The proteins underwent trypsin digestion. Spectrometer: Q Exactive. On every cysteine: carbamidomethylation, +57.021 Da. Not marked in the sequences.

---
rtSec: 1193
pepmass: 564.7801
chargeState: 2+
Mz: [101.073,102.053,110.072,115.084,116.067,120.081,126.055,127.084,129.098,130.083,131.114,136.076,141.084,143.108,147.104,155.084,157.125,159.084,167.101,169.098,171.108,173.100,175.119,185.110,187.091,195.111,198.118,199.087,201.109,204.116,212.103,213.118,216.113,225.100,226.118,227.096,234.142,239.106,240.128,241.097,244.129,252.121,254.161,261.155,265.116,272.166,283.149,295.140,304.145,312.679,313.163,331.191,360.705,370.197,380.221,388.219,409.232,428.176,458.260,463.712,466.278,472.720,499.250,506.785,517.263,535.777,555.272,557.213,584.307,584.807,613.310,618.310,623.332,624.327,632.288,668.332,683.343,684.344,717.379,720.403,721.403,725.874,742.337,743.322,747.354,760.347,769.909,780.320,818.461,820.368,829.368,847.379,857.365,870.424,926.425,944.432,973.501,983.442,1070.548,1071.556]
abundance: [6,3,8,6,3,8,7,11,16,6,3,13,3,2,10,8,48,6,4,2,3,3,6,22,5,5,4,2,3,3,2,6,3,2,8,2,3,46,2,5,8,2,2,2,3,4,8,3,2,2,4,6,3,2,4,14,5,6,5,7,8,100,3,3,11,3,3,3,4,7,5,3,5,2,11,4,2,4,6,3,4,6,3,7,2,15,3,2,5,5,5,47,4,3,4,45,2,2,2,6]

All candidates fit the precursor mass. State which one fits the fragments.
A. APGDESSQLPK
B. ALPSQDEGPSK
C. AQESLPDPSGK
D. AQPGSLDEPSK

Option: B; peptide: ALPSQDEGPSK. Tally of matched b and y ions: 3 for A, 8 for B, 1 for C and 1 for D.

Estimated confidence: very high, 99%
Peak assignments:
y9^2: 472.720
y8: 847.379
y9: 944.432
y7: 760.347
y4: 388.219
y6: 632.288
y5: 517.263
y7-NH3: 743.322
y9-H2O^2: 463.712
internal PSQD: 428.176
y8-H2O: 829.368
y9-H2O: 926.425
y5-H2O: 499.250
y2: 234.142
y7-H2O: 742.337